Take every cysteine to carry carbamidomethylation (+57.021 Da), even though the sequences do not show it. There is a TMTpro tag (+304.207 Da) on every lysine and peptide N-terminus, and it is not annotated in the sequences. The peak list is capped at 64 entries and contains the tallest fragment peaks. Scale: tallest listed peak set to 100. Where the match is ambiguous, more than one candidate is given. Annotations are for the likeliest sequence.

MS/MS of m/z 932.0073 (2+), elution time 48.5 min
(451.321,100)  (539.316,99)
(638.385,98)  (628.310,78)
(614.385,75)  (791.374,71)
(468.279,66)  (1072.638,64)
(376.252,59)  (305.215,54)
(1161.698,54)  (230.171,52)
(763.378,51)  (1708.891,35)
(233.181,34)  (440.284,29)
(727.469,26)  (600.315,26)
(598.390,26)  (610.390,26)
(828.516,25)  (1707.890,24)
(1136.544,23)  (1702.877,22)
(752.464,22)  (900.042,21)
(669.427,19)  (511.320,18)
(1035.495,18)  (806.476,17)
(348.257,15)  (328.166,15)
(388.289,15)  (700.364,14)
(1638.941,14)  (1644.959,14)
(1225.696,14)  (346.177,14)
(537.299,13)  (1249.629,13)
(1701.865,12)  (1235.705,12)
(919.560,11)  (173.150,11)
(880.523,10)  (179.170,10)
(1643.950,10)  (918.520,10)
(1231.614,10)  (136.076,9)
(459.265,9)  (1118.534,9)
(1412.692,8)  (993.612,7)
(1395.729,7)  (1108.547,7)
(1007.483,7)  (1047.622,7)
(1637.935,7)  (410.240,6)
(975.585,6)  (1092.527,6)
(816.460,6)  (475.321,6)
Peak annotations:
136.08 immonium Y
305.22 cleaved tag
328.17 internal PFT-H2O
346.18 internal PFT
440.28 a1
451.32 y1
468.28 b1
600.32 a2
614.39 y2
628.31 b2
727.47 y3
763.38 a3
791.37 b3
828.52 y4
975.59 y5
1035.50 b5
1072.64 y6
1108.55 a6
1118.53 b6-H2O
1136.54 b6
1231.61 b7-H2O
1235.71 y7
1249.63 b7
1395.73 y8
1412.69 b8
Match: YCYPFTIYK [near certain]
Mods: only the fixed ones
Calculated mass: 1861.9934 Da
Bonds covered: 8 of 8
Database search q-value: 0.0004
From protein: Dedicator of cytokinesis protein 11 (DOCK11, Q5JSL3)
Position in protein: 632-640
Measured neutral mass: 1862.000 Da
Residues whose order the peaks leave open: none

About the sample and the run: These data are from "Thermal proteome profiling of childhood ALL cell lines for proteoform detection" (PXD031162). Sample origin: Homo sapiens. Recorded for this sample: material: cells; health: childhood B cell precursor acute lymphoblastic leukemia; extract: soluble protein after heat treatment; fraction: 56. The digesting enzyme was trypsin. Instrument: Q Exactive HF (fragmentation by HCD).